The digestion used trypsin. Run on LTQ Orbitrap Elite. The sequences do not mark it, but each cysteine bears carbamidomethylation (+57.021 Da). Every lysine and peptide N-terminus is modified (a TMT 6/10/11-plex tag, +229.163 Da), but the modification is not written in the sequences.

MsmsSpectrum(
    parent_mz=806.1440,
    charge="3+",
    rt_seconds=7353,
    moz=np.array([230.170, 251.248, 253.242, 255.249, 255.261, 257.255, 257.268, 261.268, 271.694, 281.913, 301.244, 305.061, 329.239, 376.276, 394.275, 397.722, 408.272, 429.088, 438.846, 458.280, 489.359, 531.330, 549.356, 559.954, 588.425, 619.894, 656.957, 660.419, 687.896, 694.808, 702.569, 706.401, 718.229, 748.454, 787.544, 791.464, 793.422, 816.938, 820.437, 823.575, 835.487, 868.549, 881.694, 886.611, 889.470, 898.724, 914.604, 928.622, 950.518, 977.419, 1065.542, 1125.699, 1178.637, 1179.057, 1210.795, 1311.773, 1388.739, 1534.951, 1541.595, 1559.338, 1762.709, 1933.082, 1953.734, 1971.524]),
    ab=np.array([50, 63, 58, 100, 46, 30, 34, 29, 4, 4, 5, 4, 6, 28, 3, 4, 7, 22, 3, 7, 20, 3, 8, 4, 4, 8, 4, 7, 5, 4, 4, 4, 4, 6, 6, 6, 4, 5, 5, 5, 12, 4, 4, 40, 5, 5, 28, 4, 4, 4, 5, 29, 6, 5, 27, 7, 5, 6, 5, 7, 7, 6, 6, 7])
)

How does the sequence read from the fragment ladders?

Precursor m/z 806.1440 at 3+ works out to 2415.410 Da neutral mass.

From the C-terminus, the y series, with water plus one proton (19.018) as its origin:
y1 376.276: +357.258 = K(+229.16)
y2 489.359: +113.083 = L/I
y3 588.425: +99.066 = V
y4 748.454: +160.029 = C(+57.02)
y5 835.487: +87.033 = S
y6 950.518: +115.031 = D
y7 1065.542: +115.024 = D
y8 1178.637: +113.095 = L/I
Whole peptide (MH+) minus the last y ion: 1237.78 = an unassigned stretch

The b-ion series, read from the N-terminus, with a start of 1.007 (one proton):
b1 329.239: +328.232 = V with the terminal +229.16
b2 458.280: +129.041 = E
b4 914.604: +456.324 = a gap (could be K(+229.16) + V, in either order)
b 1125.699: +211.095 = a gap (could be N + P, in either order)

From b 1125.699, y 1178.637 and the neutral mass: 113.09 = L/I

The steps fix VE{456.324}{211.095}LLDDSCVLK, where a mass stands for residues that they leave open. Each L may be isoleucine.

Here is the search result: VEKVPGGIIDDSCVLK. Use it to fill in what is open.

K[TMT6plex]V weighs 456.326, for the gap of 456.324.
PGG weighs 211.096, for the gap of 211.095.
Peptide mass: 2415.402 Da (calculated).

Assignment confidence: secure, 99%
Labelled peaks:
* 230.170 = whole tag
* 301.244 = a1
* 329.239 = b1
* 376.276 = y1
* 408.272 = b3++
* 458.280 = b2
* 489.359 = y2
* 588.425 = y3
* 619.894 = b8++
* 748.454 = y4
* 787.544 = a3
* 791.464 = b11++
* 835.487 = y5
* 886.611 = a4
* 914.604 = b4
* 950.518 = y6
* 1065.542 = y7
* 1125.699 = b7
* 1178.637 = y8
* 1388.739 = y11-NH3